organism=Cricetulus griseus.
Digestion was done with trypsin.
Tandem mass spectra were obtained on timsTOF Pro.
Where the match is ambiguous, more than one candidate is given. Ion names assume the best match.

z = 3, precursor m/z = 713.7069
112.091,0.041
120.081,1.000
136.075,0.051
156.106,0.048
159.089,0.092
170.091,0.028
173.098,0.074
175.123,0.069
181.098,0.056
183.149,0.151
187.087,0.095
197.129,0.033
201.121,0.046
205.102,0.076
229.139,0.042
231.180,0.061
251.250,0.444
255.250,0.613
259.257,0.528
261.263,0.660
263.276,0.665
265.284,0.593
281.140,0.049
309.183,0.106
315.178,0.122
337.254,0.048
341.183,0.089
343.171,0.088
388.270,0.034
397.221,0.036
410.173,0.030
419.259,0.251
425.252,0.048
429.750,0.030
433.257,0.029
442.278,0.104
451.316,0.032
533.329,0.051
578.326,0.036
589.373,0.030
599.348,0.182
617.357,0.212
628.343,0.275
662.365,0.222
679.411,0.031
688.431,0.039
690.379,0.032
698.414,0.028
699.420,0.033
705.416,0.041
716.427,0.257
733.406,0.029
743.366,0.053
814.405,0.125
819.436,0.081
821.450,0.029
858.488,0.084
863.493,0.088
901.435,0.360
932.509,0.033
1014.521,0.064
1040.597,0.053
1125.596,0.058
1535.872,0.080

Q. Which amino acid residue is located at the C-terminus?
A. Residue: arginine (R).

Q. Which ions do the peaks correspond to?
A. 120.08 imm. F, 410.17 int(FFD), 419.26 b1, 425.25 y4-NH3, 442.28 y4, 599.35 b3-H2O, 617.36 b3, 628.34 y6, 688.43 a4, 698.41 b4-H2O, 716.43 b4, 743.37 y7, 814.41 y8, 863.49 b5, 901.44 y9, 1014.52 y10, 1125.60 b7

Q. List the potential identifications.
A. (tmtpro)-NPTVFFDISADGEPLGR, probability 0.99

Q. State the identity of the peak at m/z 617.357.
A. It is b3 at m/z 617.357: the first 3 residues (NPT), charge 1+.

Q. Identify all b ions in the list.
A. b1, b3, b4, b5 and b7.